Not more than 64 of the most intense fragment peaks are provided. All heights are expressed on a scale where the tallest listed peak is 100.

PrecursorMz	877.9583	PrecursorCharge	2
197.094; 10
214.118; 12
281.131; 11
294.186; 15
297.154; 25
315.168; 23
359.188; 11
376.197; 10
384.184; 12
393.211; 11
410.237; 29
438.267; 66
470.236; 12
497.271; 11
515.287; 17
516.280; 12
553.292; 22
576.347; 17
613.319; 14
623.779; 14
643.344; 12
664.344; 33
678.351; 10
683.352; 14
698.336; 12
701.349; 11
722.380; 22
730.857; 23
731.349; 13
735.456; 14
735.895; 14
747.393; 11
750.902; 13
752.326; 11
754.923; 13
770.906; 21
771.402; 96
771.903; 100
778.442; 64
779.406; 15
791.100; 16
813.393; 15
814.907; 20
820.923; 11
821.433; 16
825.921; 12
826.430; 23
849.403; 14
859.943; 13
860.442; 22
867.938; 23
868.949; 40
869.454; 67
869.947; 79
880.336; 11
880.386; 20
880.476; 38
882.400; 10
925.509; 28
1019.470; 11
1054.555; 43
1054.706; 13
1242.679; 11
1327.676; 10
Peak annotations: 438.27 [y3] | 553.29 [y4] | 778.44 [y6] | 925.51 [y7] | 1054.56 [y8] | 1327.68 [y10] | 664.34 [y10^2] | 771.40 [y12^2] | 820.92 [y13^2] | 214.12 [b2] | 315.17 [b3] | 515.29 [b5] | 701.35 [b6] | 197.09 [b2-NH3] | 297.15 [b3-H2O] | 410.24 [b4-H2O] | 497.27 [b5-H2O] | 683.35 [b6-H2O] | 813.39 [b7-NH3] | 868.95 [precursor-H2O^2] | 869.45 [precursor-NH3^2] | 771.90 [y12^2 13C]
Best hit: NVTLSWEFPKDYKK
Assignment confidence: 99%
Monoisotopic mass: 1753.9039 Da; Observed mass: 1753.902 Da; Order not fixed by the main ion series: P9-K10, Y12-K14

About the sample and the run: Source species: Flavobacterium sp. F52. Sample conditions: strain: DSM2064 (UW101); material: whole cells; medium: minimal A medium with xyloglucan. Proteolysis was carried out with trypsin. Acquisition instrument: Orbitrap Fusion.